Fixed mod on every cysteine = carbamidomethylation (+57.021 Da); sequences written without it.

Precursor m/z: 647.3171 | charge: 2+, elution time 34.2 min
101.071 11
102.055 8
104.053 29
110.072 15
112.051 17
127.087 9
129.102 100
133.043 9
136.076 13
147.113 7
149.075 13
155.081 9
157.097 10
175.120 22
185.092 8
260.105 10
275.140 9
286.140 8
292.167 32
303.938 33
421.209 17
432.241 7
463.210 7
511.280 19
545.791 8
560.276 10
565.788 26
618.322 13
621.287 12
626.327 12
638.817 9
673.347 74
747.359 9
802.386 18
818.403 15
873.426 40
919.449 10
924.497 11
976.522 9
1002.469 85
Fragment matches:
- y1, 175.12
- y3, 463.21
- y5, 673.35
- y6, 802.39
- y7, 873.43
- y8, 1002.47
- y9(2+), 565.79
- b2, 292.17
- b3, 421.21
- b5, 621.29
- b2-NH3, 275.14
- immonium Q, 101.07
- immonium E, 102.06
- immonium C(cam), 133.04
- immonium Y, 136.08
Likeliest peptide: YKEAEPLCQR - secure, 99%
Molecular formula: C55H88N16O18S | Mass error: +1.0 ppm | Explained intensity: 49% | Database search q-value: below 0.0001 | Protein: Kinesin light chain 4 (Klc4, Q9DBS5) | Position in protein: 311-320 | Organism: Mus musculus | Measured neutral mass: 1292.620 Da

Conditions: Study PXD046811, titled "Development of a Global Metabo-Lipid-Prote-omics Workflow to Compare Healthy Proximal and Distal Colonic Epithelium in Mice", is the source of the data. The sample derives from Mus musculus. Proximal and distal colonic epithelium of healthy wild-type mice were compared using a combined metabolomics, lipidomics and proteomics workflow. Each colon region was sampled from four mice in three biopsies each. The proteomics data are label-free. Sample conditions: genotype: wild type; health: healthy. Protein cleavage by trypsin. The spectra come from Q Exactive HF-X, and fragmentation was by HCD.